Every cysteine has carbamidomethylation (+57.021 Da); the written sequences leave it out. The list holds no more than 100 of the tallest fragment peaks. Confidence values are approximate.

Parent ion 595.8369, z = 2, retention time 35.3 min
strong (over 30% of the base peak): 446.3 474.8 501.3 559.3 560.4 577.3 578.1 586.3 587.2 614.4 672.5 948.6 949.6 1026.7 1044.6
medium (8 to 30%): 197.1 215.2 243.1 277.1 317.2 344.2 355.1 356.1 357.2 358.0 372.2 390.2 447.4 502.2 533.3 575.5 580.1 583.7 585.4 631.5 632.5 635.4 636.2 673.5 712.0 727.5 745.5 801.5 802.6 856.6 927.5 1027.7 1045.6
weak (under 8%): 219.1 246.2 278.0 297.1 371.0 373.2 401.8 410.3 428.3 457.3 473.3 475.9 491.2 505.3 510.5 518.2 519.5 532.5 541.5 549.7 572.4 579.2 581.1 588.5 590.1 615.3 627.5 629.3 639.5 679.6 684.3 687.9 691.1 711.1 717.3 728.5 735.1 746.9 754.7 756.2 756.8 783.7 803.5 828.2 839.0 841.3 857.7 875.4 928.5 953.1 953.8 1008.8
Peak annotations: {"246.2": "y2", "317.2": "y3", "446.3": "y4", "559.3": "y5", "672.5": "y6", "801.5": "y7", "948.6": "y8", "474.8": "y8²⁺", "243.1": "b2", "390.2": "b3", "632.5": "b5", "745.5": "b6", "1044.6": "b9", "428.3": "y4-H2O", "372.2": "b3-H2O", "501.3": "b4-H2O", "614.4": "b5-H2O", "727.5": "b6-H2O", "856.6": "b7-H2O", "927.5": "b8-H2O", "215.2": "a2", "491.2": "a4", "447.4": "y4 isotope", "502.2": "b4-H2O isotope", "560.4": "y5 isotope", "615.3": "b5-H2O isotope", "673.5": "y6 isotope", "728.5": "b6-H2O isotope", "857.7": "b7-H2O isotope", "928.5": "b8-H2O isotope", "949.6": "y8 isotope", "1045.6": "b9 isotope"}
Best hit: EIFEILEAVK, high
Stretches of unproven order: E1-I2

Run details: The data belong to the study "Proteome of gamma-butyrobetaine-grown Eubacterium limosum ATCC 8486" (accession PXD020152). Sampled organism(s): Eubacterium limosum. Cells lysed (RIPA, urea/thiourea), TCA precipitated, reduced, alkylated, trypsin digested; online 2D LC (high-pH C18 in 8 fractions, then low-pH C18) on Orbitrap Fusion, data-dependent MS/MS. Recorded for this sample: strain: ATCC 8486; genome: CP019962.1; material: cells; treatment: gamma-butyrobetaine as growth substrate; dose: 50 mM; medium: defined anaerobic low salt medium. Digestion protease: trypsin. The peptides were measured on Orbitrap Fusion. MS2 resolution: low (0.5 m/z tolerance).